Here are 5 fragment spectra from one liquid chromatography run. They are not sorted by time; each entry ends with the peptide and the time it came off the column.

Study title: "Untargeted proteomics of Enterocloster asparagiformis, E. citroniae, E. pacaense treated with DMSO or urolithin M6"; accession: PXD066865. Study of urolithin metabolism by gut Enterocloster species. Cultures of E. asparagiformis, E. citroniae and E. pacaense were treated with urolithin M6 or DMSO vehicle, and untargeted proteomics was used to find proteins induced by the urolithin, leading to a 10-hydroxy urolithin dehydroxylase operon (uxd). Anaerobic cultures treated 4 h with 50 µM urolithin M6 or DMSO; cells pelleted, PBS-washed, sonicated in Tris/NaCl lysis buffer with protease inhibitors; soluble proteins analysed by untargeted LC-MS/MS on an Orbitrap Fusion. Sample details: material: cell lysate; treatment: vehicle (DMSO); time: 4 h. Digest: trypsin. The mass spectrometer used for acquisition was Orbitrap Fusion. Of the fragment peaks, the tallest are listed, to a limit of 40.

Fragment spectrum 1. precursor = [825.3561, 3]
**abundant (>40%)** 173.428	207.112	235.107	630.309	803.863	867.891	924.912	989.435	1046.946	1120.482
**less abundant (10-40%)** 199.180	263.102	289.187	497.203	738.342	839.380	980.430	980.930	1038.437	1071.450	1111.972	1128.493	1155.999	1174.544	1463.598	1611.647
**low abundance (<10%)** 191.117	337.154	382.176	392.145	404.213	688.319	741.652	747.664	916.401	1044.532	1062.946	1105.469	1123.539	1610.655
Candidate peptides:
1. YAFDENGAMTAEWSRDPEDAAK [very strong, 99%]
Interpreted peaks: a2 at 207.112; b2 at 235.107; int. FD at 263.102; y3 at 289.187; b3 at 382.176; int. FDE at 392.145; y4 at 404.213; b4 at 497.203; y6 at 630.309; y13²⁺ at 738.342; y14²⁺ at 803.863; y15²⁺ at 839.380; y16²⁺ at 867.891; y17-NH3²⁺ at 916.401; y17²⁺ at 924.912; y18-H2O²⁺ at 980.430; y18-NH3²⁺ at 980.930; y18²⁺ at 989.435; y19-NH3²⁺ at 1038.437; y19²⁺ at 1046.946; y20-NH3²⁺ at 1111.972; y20²⁺ at 1120.482; y21²⁺ at 1155.999; y10 at 1174.544
Eluted at 98.0 min

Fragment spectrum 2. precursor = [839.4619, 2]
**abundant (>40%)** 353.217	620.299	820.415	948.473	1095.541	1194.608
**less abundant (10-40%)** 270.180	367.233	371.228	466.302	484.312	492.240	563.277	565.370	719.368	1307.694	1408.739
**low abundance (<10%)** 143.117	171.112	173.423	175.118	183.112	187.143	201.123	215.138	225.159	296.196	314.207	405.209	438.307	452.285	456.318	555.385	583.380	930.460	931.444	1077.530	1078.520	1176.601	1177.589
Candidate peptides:
1. GLVTIVFQTVGASTER [very strong, 99%]
Interpreted peaks: a2 at 143.117; b2 at 171.112; y1 at 175.118; int. VT-H2O at 183.112; int. TI-CO at 187.143; int. VT at 201.123; int. TI at 215.138; b3 at 270.180; int. LVT-H2O at 296.196; int. LVT at 314.207; b4-H2O at 353.217; b4 at 371.228; y3 at 405.209; a5 at 456.318; b5-H2O at 466.302; b5 at 484.312; y4 at 492.240; a6 at 555.385; y5 at 563.277; b6-H2O at 565.370; b6 at 583.380; y6 at 620.299; y7 at 719.368; y8 at 820.415; y9-H2O at 930.460; y9-NH3 at 931.444; y9 at 948.473; y10-H2O at 1077.530; y10-NH3 at 1078.520; y10 at 1095.541; y11-H2O at 1176.601; y11-NH3 at 1177.589; y11 at 1194.608; y12 at 1307.694; y13 at 1408.739
Eluted at 132.1 min

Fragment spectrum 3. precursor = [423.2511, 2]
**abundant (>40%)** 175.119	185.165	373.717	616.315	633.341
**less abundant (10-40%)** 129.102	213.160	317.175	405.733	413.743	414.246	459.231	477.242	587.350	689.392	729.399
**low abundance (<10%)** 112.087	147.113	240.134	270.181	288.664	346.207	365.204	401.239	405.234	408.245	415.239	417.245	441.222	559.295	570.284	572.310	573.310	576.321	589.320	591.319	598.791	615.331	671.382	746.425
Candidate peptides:
1. VLGGSTRR [very strong, 98%]
Interpreted peaks: immonium R-NH3 at 112.087; y1 at 175.119; a2 at 185.165; b2 at 213.160; b3 at 270.181; y5²⁺ at 288.664; y6²⁺ at 317.175; y7-NH3²⁺ at 365.204; y7²⁺ at 373.717; precursor-H2O²⁺ at 414.246; y3-NH3 at 415.239; y5-NH3 at 559.295; y5 at 576.321; y6-H2O at 615.331; y6-NH3 at 616.315; y6 at 633.341; b7 at 671.382; y7-NH3 at 729.399; y7 at 746.425
Eluted at 20.2 min

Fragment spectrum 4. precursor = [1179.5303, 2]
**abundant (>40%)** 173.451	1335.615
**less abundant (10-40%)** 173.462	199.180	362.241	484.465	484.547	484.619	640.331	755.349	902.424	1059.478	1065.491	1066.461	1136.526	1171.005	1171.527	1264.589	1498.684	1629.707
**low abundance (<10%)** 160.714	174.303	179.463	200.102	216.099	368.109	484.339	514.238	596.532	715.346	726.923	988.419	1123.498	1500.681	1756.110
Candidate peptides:
1. IIGDNTDMYAQAYFDYDSKK [very strong, 99%]
Interpreted peaks: a2 at 199.180; int. AQ at 200.102; int. NT at 216.099; y3 at 362.241; y5 at 640.331; y6 at 755.349; y7 at 902.424; y8 at 1065.491; y18²⁺ at 1066.461; y9 at 1136.526; precursor-NH3²⁺ at 1171.005; y10 at 1264.589; y11 at 1335.615; y12 at 1498.684; y13 at 1629.707
Eluted at 105.0 min

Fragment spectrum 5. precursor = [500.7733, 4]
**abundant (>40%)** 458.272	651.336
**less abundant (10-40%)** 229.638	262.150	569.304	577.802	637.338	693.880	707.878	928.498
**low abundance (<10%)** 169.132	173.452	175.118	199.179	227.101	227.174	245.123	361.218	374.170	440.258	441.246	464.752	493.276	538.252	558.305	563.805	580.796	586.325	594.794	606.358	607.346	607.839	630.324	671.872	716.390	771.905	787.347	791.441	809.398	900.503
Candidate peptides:
1. LIEHINAHPEFIQPVSR [very strong, 99%]
Interpreted peaks: y1 at 175.118; a2 at 199.179; int. PE at 227.101; b2 at 227.174; y4²⁺ at 229.638; y2-NH3 at 245.123; y2 at 262.150; y3 at 361.218; int. PEF at 374.170; y4-H2O at 440.258; y4-NH3 at 441.246; y4 at 458.272; b8²⁺ at 464.752; b4 at 493.276; y5-NH3 at 569.304; b10²⁺ at 577.802; y5 at 586.325; b5 at 606.358; b11²⁺ at 651.336; b12²⁺ at 707.878; b13²⁺ at 771.905; b7 at 791.441; a8 at 900.503; b8 at 928.498
Eluted at 80.5 min